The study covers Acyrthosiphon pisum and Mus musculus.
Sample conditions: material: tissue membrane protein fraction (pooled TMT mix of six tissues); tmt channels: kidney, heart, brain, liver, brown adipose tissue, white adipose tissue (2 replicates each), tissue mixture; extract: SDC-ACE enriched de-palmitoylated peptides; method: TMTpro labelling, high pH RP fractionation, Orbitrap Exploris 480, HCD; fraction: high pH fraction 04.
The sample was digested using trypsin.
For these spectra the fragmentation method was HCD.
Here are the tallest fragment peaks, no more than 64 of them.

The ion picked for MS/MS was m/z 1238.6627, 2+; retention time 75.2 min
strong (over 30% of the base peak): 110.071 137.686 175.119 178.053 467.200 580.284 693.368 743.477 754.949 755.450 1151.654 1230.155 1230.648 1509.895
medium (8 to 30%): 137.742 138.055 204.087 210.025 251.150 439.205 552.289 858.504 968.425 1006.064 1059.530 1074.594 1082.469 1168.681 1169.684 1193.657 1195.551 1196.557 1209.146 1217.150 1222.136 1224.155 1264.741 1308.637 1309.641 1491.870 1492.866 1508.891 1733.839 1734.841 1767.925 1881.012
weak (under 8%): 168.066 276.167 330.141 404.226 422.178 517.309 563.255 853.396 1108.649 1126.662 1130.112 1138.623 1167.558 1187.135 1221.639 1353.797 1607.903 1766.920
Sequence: SNQHLIC(cam)DNLLPGRDLLLQTR
Match confidence: 99%
Next best: n/a
Formula: C105H178N34O33S | Calculated monoisotopic mass: 2475.3016 Da | Share of listed intensity explained: 72% | Cleavages seen: 15 of 20 | From protein: Ryanodine receptor 2 (Ryr2, E9Q401) | Observed mass: 2475.311 Da | Order not shown by the fragments: S1-Q3, P12-R14
Identified fragments:
Imm-H 110.071
y1 175.119
internal HL 251.150
y2 276.167
b3 330.141
y3 404.226
a4 439.205
b4 467.200
y4 517.309
a5 552.289
b5-NH3 563.255
b5 580.284
b6 693.368
y6 743.477
y13²⁺ 754.949
y13²⁺ iso1 755.450
b7 853.396
y7 858.504
b8 968.425
b9 1082.469
y10-NH3 1151.654
a10 1167.558
y10 1168.681
y10 iso1 1169.684
b10 1195.551
b10 iso1 1196.557
prec-NH3²⁺ 1230.155
prec-NH3²⁺ iso1 1230.648
y11-NH3 1264.741
b11 1308.637
b11 iso1 1309.641
y13-NH3 1491.870
y13-NH3 iso1 1492.866
y13 1508.891
y13 iso1 1509.895
b15 1733.839
y15-NH3 1766.920
y15-NH3 iso1 1767.925